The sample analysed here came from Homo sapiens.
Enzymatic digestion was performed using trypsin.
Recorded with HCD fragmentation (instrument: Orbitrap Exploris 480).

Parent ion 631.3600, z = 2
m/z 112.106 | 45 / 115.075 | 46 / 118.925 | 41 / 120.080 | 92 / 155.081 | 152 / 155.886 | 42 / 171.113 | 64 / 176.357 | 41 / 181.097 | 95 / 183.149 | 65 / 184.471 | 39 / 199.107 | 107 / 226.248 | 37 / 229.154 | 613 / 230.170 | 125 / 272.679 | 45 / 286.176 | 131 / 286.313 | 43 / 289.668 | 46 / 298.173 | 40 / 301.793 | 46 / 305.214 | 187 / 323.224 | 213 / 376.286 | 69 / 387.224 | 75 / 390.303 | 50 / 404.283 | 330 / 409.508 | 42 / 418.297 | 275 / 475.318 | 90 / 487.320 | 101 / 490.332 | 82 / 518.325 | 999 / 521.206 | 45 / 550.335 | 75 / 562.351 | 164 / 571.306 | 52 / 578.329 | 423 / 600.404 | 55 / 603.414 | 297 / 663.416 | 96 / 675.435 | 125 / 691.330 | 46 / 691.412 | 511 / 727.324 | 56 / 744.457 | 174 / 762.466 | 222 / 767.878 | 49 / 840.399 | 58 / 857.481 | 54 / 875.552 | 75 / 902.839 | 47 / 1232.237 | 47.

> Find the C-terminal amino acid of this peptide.
Leucine or isoleucine, symbol L/I.

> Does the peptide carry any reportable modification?
Yes. Modification(s): a TMTpro tag on the N-terminus and carbamidomethylation on C2.

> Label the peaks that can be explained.
ion	m/z
y2	229.154
b3	691.412
b2	578.329
b1	418.297
tag ion	305.214
y3	286.176
a3	663.416
y4	387.224
a2	550.335
b5-H2O	857.481
y6	571.306
a1	390.303
internal-IPS	298.173

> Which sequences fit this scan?
(+304.21)-LC(+57.02)IPSTGPL (0.99)

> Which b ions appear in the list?
b1, b2 and b3.

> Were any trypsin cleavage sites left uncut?
Zero.

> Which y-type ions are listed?
y2, y3, y4 and y6.